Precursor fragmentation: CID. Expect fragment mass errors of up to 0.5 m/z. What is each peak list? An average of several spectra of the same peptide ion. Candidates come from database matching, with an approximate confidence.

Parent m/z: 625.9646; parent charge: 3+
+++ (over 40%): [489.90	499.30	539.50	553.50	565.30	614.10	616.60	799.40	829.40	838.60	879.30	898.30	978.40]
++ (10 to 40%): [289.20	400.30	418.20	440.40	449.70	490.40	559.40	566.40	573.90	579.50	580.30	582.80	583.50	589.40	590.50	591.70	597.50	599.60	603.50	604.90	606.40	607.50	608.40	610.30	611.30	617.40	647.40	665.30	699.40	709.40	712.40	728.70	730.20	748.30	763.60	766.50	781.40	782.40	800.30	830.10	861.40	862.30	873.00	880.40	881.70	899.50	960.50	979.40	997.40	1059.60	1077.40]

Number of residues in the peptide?
Number of residues: 16.

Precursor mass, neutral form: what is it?
The value is 1874.872 Da, the product of (m/z − 1.00728) and 3.

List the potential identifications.
LSYDGETIVVSM(+15.99)FENR, probability 99%

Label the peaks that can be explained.
289.20: y2+ | 418.20: y3+ | 440.40: b8++ | 449.70: y7++ | 489.90: b9++ | 499.30: y8++ | 539.50: b10++ | 565.30: y4+ | 566.40: y4+ M+1 | 573.90: b11-H2O++ | 582.80: b11++ | 606.40: y10++ | 647.40: b12-H2O++ or b6-H2O+ | 665.30: b6+ | 699.40: y12++ | 712.40: y5+ | 730.20: b13++ | 766.50: b7+ | 781.40: y6-H2O+ | 782.40: y6-NH3+ | 799.40: y6+ | 800.30: y6+ M+1 | 838.60: y14++ | 879.30: b8+ | 880.40: b8+ M+1 | 898.30: y7+ | 960.50: b9-H2O+ | 978.40: b9+ | 979.40: b9+ M+1 | 997.40: y8+ | 1077.40: b10+

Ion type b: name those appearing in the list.
b6, b7, b8, b9, b10, b11 and b13.

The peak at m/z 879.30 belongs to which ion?
m/z 879.30 = b8+; the first 8 residues (LSYDGETI), charge 1+.